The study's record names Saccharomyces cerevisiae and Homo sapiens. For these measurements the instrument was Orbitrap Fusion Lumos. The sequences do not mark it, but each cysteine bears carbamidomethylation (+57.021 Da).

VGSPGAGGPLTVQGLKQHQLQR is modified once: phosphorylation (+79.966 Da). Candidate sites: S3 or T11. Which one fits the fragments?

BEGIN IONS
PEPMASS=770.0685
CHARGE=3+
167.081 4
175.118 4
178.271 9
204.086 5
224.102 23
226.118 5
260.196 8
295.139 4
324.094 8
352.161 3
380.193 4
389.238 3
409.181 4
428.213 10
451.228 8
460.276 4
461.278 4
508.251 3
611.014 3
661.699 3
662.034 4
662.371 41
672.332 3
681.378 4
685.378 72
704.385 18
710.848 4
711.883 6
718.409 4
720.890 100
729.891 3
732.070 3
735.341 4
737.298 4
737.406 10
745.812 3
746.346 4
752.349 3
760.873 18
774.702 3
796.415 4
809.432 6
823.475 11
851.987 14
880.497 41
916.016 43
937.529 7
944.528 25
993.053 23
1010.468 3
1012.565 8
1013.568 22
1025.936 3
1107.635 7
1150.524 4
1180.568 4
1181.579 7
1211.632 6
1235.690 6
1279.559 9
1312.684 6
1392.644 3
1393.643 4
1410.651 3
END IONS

S3 is the modified position, so the peptide reads VGS[Phospho]PGAGGPLTVQGLKQHQLQR. The site that agrees with y16++ at 880.497, y17++ at 916.016 and y18++ at 944.528 is S3 and not T11.

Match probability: 0.99
Labelled peaks:
175.118 → y1
226.118 → b3-H3PO4
324.094 → b3
380.193 → b5-H3PO4
451.228 → b6-H3PO4
508.251 → b7-H3PO4
662.371 → y19+++
681.378 → y5
718.409 → y12++
737.406 → prec-H3PO4+++
809.432 → y6
823.475 → y14++
851.987 → y15++
880.497 → y16++
916.016 → y17++
937.529 → y7
944.528 → y18++
993.053 → y19++
1107.635 → y9
1235.690 → y10